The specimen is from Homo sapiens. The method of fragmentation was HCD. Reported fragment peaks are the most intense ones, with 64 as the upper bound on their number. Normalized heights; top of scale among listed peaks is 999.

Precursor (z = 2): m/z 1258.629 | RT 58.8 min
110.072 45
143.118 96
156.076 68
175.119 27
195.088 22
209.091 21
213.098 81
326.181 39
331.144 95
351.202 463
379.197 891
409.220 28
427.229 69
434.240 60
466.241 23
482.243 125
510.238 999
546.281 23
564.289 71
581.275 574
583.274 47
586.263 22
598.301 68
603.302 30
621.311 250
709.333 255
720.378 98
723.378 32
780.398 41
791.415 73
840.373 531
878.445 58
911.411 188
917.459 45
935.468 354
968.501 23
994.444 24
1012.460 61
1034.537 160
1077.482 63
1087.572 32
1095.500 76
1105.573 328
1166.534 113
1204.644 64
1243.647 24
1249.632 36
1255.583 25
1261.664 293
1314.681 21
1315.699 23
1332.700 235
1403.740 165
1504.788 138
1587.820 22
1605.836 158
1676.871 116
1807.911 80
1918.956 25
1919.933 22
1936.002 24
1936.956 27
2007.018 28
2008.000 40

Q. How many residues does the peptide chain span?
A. Residues: 27.

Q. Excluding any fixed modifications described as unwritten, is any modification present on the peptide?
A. Reportable modification: yes; cyclisation to pyroglutamate on the N-terminus.

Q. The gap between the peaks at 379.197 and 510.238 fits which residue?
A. Taking the difference yields 131.041, in agreement with methionine (M), residue mass 131.040.

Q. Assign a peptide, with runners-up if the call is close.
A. [-17.0265]-QPGLMAQMATTAAGVAVGSAVGHTLGH (confidence 99%)

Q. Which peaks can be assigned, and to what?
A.
  110.072 immonium H
  156.076 y1
  195.088 y2-H2O
  209.091 b2
  213.098 y2
  326.181 y3
  331.144 internal MAQ
  351.202 a4
  379.197 b4
  409.220 y4-H2O
  427.229 y4
  482.243 a5
  510.238 b5
  546.281 y5-H2O
  564.289 y5
  581.275 b6
  598.301 internal PGLMAQ
  603.302 y6-H2O
  621.311 y6
  709.333 b7
  720.378 y7
  791.415 y8
  840.373 b8
  878.445 y9
  911.411 b9
  917.459 y10-H2O
  935.468 y10
  994.444 b10-H2O
  1012.460 b10
  1034.537 y11
  1087.572 y12-H2O
  1095.500 b11-H2O
  1105.573 y12
  1166.534 b12-H2O
  1204.644 y13
  1243.647 y14-H2O
  1255.583 b13
  1261.664 y14
  1314.681 y15-H2O
  1332.700 y15
  1403.740 y16
  1504.788 y17
  1587.820 y18-H2O
  1605.836 y18
  1676.871 y19
  1807.911 y20
  1918.956 y21-NH3
  2007.018 y22